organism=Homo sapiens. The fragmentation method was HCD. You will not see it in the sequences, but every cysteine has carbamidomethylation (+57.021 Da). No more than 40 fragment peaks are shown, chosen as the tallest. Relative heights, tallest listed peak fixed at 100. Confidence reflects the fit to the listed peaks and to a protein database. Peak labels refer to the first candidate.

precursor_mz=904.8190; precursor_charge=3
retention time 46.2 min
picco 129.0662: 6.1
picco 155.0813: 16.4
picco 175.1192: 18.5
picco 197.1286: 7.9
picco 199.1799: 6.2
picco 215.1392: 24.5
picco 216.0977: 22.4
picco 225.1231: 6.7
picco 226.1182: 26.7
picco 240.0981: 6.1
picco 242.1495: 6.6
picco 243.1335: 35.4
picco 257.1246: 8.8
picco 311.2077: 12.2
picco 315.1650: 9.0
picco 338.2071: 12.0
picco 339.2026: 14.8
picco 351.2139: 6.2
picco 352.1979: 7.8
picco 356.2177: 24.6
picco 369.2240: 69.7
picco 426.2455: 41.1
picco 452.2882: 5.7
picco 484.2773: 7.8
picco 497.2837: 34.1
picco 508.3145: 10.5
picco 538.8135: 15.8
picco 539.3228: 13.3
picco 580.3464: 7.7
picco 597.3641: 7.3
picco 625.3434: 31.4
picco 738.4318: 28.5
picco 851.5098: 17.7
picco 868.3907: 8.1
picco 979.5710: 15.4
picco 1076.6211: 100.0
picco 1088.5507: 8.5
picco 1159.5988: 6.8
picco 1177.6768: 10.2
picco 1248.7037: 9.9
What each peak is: 129.0662 internal GA, 155.0813 internal GP, 175.1192 y1, 215.1392 a2, 216.0977 internal AGS, 225.1231 b2-H2O, 226.1182 internal PGA, 242.1495 internal LQ, 243.1335 b2, 257.1246 internal QQ, 338.2071 b3-H2O, 339.2026 internal PGAL, 351.2139 y3-H2O, 352.1979 y3-NH3, 356.2177 b3, 369.2240 y3, 426.2455 y4, 452.2882 internal PGALL, 497.2837 y5, 508.3145 b5-H2O, 538.8135 y11++, 580.3464 internal PGALLQ, 597.3641 b6, 625.3434 y6, 738.4318 y7, 851.5098 y8, 979.5710 y10, 1076.6211 y11, 1177.6768 y12, 1248.7037 y13
Possible sequences: {"ELLLGAGSGPGAGQQQATPGALLQAGPPR": "high"}
PTMs: none
Monoisotopic mass: 2711.4355 Da
Mass error: -0.1 ppm
Matched intensity: 88%
Cleavages seen: 14 of 28
Precursor neutral mass: 2711.435 Da
Order taken from the database: E1-L2, L4-A6, G7-Q16, G20-A21